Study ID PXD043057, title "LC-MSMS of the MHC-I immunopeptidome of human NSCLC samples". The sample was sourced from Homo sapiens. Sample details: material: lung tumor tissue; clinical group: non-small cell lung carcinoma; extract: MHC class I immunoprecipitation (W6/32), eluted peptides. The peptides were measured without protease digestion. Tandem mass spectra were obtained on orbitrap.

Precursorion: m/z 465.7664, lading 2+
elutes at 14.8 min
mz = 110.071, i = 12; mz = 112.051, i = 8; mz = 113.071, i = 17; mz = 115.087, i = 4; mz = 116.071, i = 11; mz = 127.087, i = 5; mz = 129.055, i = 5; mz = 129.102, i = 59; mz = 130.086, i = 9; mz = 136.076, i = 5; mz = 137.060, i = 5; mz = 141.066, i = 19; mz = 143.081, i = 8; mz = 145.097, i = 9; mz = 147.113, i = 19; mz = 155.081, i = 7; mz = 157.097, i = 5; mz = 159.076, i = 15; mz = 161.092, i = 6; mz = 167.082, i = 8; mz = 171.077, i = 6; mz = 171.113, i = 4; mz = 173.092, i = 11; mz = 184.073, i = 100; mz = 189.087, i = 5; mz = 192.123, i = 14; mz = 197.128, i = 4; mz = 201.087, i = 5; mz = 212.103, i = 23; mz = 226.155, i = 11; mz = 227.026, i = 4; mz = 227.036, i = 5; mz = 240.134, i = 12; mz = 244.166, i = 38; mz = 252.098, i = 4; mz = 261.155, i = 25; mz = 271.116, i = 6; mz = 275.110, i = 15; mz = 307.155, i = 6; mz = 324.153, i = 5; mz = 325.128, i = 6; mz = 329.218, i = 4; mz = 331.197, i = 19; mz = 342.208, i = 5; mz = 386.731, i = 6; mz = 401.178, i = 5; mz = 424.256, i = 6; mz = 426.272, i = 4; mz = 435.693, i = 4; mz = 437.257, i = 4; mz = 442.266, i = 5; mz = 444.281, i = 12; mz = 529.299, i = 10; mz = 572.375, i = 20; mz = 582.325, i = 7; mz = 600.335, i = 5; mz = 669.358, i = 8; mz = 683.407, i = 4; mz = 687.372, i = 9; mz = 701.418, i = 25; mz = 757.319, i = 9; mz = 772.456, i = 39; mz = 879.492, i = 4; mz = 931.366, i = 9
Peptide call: GTAEKLSPK
Chance of being right: 99%
Modifications: none
Share of listed intensity explained: 48%
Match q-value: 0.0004
Residues the ladder does not order: none
Matched peaks:
mz = 110.071, i = 12, ion = ?; mz = 112.051, i = 8, ion = ?; mz = 113.071, i = 17, ion = ?; mz = 115.087, i = 4, ion = ?; mz = 116.071, i = 11, ion = ?; mz = 127.087, i = 5, ion = ?; mz = 129.055, i = 5, ion = ?; mz = 129.102, i = 59, ion = y1-H2O; mz = 130.086, i = 9, ion = y1-NH3; mz = 136.076, i = 5, ion = ?; mz = 137.060, i = 5, ion = ?; mz = 141.066, i = 19, ion = b2-H2O; mz = 143.081, i = 8, ion = ?; mz = 145.097, i = 9, ion = ?; mz = 147.113, i = 19, ion = y1; mz = 155.081, i = 7, ion = ?; mz = 157.097, i = 5, ion = ?; mz = 159.076, i = 15, ion = b2; mz = 161.092, i = 6, ion = ?; mz = 167.082, i = 8, ion = ?; mz = 171.077, i = 6, ion = ?; mz = 171.113, i = 4, ion = ?; mz = 173.092, i = 11, ion = ?; mz = 184.073, i = 100, ion = ?; mz = 189.087, i = 5, ion = ?; mz = 192.123, i = 14, ion = ?; mz = 197.128, i = 4, ion = ?; mz = 201.087, i = 5, ion = ?; mz = 212.103, i = 23, ion = b3-H2O; mz = 226.155, i = 11, ion = y2-H2O; mz = 227.026, i = 4, ion = ?; mz = 227.036, i = 5, ion = ?; mz = 240.134, i = 12, ion = ?; mz = 244.166, i = 38, ion = y2; mz = 252.098, i = 4, ion = ?; mz = 261.155, i = 25, ion = ?; mz = 271.116, i = 6, ion = ?; mz = 275.110, i = 15, ion = ?; mz = 307.155, i = 6, ion = ?; mz = 324.153, i = 5, ion = ?; mz = 325.128, i = 6, ion = ?; mz = 329.218, i = 4, ion = KLS internal; mz = 331.197, i = 19, ion = y3; mz = 342.208, i = 5, ion = y6-H2O 2+; mz = 386.731, i = 6, ion = y7 2+; mz = 401.178, i = 5, ion = ?; mz = 424.256, i = 6, ion = ?; mz = 426.272, i = 4, ion = y4-H2O; mz = 435.693, i = 4, ion = ?; mz = 437.257, i = 4, ion = y8 2+; mz = 442.266, i = 5, ion = AEKL internal; mz = 444.281, i = 12, ion = y4; mz = 529.299, i = 10, ion = ?; mz = 572.375, i = 20, ion = y5; mz = 582.325, i = 7, ion = b6-H2O; mz = 600.335, i = 5, ion = b6; mz = 669.358, i = 8, ion = b7-H2O; mz = 683.407, i = 4, ion = y6-H2O; mz = 687.372, i = 9, ion = b7; mz = 701.418, i = 25, ion = y6; mz = 757.319, i = 9, ion = ?; mz = 772.456, i = 39, ion = y7; mz = 879.492, i = 4, ion = ?; mz = 931.366, i = 9, ion = ?